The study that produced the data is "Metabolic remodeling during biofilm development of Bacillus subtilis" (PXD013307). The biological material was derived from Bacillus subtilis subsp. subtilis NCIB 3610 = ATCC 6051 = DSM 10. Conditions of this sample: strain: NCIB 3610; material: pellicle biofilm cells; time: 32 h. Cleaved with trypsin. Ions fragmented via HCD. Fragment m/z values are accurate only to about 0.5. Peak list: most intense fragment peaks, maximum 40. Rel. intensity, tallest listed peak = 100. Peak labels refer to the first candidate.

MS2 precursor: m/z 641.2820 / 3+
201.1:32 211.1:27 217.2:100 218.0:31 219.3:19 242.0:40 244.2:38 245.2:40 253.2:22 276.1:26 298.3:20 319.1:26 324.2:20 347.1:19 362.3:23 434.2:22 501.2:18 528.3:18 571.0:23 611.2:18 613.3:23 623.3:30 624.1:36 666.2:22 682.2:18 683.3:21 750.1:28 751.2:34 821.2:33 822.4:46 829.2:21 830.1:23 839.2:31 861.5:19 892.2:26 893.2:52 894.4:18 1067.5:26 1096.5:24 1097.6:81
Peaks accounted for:
319.1 y3
434.2 y4
666.2 y6
829.2 y7
839.2 y15++
245.2 b2
217.2 a2
Interpretation: MLSADKGDFQYTMDGDK
How sure: fairly high
Molecular formula: C81H124N20O30S2
Calculated monoisotopic mass: 1920.8234 Da
Precursor error: +0.4 ppm
Bonds covered: 5 of 16
Residues the ladder does not order: M1-L2, S3-Q10, T12-M13, G15-K17